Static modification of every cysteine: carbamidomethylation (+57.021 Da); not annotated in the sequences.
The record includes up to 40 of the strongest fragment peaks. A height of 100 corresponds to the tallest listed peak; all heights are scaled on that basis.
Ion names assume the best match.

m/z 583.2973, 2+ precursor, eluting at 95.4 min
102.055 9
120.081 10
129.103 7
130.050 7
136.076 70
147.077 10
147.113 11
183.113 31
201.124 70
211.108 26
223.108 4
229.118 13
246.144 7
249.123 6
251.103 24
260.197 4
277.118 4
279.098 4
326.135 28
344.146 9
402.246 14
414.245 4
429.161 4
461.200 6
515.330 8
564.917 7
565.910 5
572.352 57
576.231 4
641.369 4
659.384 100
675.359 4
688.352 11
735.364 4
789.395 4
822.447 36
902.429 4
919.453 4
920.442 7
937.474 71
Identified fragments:
m/z 102.055: a(1)
m/z 130.050: y(1)-NH3
m/z 136.076: Imm-Y
m/z 147.077: y(1)
m/z 201.124: a(2)
m/z 211.108: b(2)-H2O
m/z 223.108: internal YS-CO
m/z 229.118: b(2)
m/z 246.144: y(2)
m/z 251.103: internal YS
m/z 279.098: internal DY
m/z 326.135: b(3)-H2O
m/z 344.146: b(3)
m/z 402.246: y(3)
m/z 414.245: internal SGLR
m/z 515.330: y(4)
m/z 572.352: y(5)
m/z 576.231: b(5)-H2O
m/z 641.369: y(6)-H2O
m/z 659.384: y(6)
m/z 822.447: y(7)
m/z 902.429: b(8)-H2O
m/z 920.442: b(8)
m/z 937.474: y(8)
Best hit: EVDYSGLRVQ [0.99]
PTMs: none
Molecular formula: C50H80N14O18
Calculated monoisotopic mass: 1164.5775 Da
Bonds covered: 8 of 9
Source protein: Protein CDV3 homolog (CDV3, Q9UKY7)
Neutral mass: 1164.580 Da

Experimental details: The analysed material came from Homo sapiens. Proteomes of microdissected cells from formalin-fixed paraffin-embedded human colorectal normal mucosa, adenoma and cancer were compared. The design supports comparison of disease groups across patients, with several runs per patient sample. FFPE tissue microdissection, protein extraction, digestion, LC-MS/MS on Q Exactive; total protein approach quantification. Sample details: material: colorectal tissue, microdissected cells (FFPE); clinical group: cancer. Note that fragmentation was by HCD.